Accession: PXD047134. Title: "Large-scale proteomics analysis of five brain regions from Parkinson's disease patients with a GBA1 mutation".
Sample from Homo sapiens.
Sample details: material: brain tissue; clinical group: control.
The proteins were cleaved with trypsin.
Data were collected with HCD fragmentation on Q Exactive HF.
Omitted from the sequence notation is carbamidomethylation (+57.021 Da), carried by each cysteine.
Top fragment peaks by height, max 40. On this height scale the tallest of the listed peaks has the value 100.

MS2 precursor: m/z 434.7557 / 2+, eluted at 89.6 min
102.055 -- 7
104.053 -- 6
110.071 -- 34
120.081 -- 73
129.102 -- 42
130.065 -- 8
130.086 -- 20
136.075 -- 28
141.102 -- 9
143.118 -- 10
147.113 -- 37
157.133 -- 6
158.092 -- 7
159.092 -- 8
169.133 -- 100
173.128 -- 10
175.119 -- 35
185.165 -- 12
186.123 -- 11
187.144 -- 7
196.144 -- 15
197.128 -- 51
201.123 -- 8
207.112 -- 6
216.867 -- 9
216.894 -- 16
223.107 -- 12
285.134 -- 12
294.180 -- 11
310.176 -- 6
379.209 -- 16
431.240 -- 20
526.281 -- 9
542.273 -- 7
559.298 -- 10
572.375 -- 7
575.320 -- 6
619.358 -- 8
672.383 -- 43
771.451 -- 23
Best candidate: PVIQHFK (confident, 99%)
PTMs: none
Formula: C42H65N11O9
Share of listed intensity explained: 65%
Bonds covered: 6 of 6
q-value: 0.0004
Observed mass: 867.497 Da
Order not fixed by the main ion series: none
Fragment ions: y1 at 147.11, y2 at 294.18, y3 at 431.24, y4 at 559.30, y5 at 672.38, y6 at 771.45, b2 at 197.13, y1-18 at 129.10, y1-17 at 130.09, y4-17 at 542.27, a2 at 169.13, internal HF at 285.13, internal IQH at 379.21, Imm-H at 110.07, Imm-F at 120.08